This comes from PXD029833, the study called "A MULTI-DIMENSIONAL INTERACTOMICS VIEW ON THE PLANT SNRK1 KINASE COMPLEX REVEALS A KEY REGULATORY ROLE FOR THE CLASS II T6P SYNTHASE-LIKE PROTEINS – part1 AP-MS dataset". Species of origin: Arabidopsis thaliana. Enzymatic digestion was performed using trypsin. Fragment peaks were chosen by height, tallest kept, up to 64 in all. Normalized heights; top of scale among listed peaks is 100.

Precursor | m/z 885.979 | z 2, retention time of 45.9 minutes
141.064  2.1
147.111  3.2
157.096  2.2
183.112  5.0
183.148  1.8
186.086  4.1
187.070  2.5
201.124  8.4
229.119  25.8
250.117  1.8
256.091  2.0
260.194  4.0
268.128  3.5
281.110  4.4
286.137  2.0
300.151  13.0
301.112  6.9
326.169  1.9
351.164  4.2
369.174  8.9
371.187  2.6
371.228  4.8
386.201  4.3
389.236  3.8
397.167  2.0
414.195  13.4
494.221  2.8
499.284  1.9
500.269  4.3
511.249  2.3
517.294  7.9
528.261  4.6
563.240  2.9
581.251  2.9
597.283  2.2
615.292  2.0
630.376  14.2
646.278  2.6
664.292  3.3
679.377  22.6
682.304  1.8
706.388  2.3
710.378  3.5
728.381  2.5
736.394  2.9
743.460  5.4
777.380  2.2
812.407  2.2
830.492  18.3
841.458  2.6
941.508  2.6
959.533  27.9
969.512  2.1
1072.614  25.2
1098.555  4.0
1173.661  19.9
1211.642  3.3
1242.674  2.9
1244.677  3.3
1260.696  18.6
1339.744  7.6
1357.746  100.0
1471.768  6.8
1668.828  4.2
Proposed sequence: LDANPSTLESILQELK - firm
Modifications: none
Backbone bonds with an ion: 14 of 15
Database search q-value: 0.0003
Protein match: Thioredoxin-like protein Clot (C24_LOCUS24302, A0A5S9YAC7)
Protein positions: 6-21
Organism: Arabidopsis thaliana
Stretches of unproven order: L1-D2
Ions assigned:
141.064  2.1 = n/a
147.111  3.2 = y1
157.096  2.2 = n/a
183.112  5.0 = n/a
183.148  1.8 = n/a
186.086  4.1 = int AN
187.070  2.5 = int DA
201.124  8.4 = a2
229.119  25.8 = b2
250.117  1.8 = n/a
256.091  2.0 = n/a
260.194  4.0 = y2
268.128  3.5 = int PST-H2O
281.110  4.4 = n/a
286.137  2.0 = int PST
300.151  13.0 = b3
301.112  6.9 = int DAN
326.169  1.9 = n/a
351.164  4.2 = n/a
369.174  8.9 = n/a
371.187  2.6 = int LQE
371.228  4.8 = y3-H2O
386.201  4.3 = a4
389.236  3.8 = y3
397.167  2.0 = b4-NH3
414.195  13.4 = b4
494.221  2.8 = b5-NH3
499.284  1.9 = y4-H2O
500.269  4.3 = y4-NH3
511.249  2.3 = b5
517.294  7.9 = y4
528.261  4.6 = int PSTLE
563.240  2.9 = n/a
581.251  2.9 = b6-NH3
597.283  2.2 = n/a
615.292  2.0 = int PSTLES
630.376  14.2 = y5
646.278  2.6 = n/a
664.292  3.3 = n/a
679.377  22.6 = y12++
682.304  1.8 = b7-NH3
706.388  2.3 = n/a
710.378  3.5 = n/a
728.381  2.5 = n/a
736.394  2.9 = y13++
743.460  5.4 = y6
777.380  2.2 = n/a
812.407  2.2 = b8
830.492  18.3 = y7
841.458  2.6 = n/a
941.508  2.6 = n/a
959.533  27.9 = y8
969.512  2.1 = n/a
1072.614  25.2 = y9
1098.555  4.0 = n/a
1173.661  19.9 = y10
1211.642  3.3 = n/a
1242.674  2.9 = y11-H2O
1244.677  3.3 = n/a
1260.696  18.6 = y11
1339.744  7.6 = y12-H2O
1357.746  100.0 = y12
1471.768  6.8 = n/a
1668.828  4.2 = n/a